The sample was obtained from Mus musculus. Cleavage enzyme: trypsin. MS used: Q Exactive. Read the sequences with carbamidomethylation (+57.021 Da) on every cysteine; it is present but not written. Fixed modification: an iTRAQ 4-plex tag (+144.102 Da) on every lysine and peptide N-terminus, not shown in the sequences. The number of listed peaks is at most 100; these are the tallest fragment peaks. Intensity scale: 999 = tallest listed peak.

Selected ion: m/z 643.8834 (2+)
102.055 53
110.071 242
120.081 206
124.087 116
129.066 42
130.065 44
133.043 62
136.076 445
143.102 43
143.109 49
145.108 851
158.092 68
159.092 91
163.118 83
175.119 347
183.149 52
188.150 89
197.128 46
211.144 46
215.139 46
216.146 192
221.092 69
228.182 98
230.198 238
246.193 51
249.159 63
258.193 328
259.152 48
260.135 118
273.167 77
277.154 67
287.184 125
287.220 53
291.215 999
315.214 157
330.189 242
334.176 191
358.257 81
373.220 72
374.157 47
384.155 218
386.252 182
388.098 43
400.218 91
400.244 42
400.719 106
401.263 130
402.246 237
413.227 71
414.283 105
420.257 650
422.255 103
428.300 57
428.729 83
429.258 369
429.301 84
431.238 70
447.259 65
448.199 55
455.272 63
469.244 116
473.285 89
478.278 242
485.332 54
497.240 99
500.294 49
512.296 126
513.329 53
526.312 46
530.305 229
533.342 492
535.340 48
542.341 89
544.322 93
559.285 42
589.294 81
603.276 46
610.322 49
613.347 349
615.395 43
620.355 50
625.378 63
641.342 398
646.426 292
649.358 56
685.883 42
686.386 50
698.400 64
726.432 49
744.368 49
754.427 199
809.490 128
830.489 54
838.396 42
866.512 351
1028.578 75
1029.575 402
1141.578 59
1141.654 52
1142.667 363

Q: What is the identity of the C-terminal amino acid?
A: K, that is, lysine.

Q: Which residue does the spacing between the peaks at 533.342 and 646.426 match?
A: Gap: 113.084 | Match: leucine or isoleucine (L/I) | Residue mass: 113.084

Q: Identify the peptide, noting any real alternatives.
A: LYGYLIEK
Estimated confidence: firm

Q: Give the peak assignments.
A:
291.215 y1
420.257 y2
533.342 y3
646.426 y4
809.490 y5
866.512 y6
1029.575 y7
258.193 b1
478.278 b3
641.342 b4
754.427 b5
402.246 y2-H2O
230.198 a1
613.347 a4
726.432 a5
334.176 int. GYL
384.155 int. YGY
447.259 int. GYLI
497.240 int. YGYL
102.055 E immonium
136.076 Y immonium
145.108 whole tag

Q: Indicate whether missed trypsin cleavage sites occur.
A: No.

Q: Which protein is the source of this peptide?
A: Putative malate dehydrogenase 1B (Mdh1b, Q5F204), residues 238 to 245.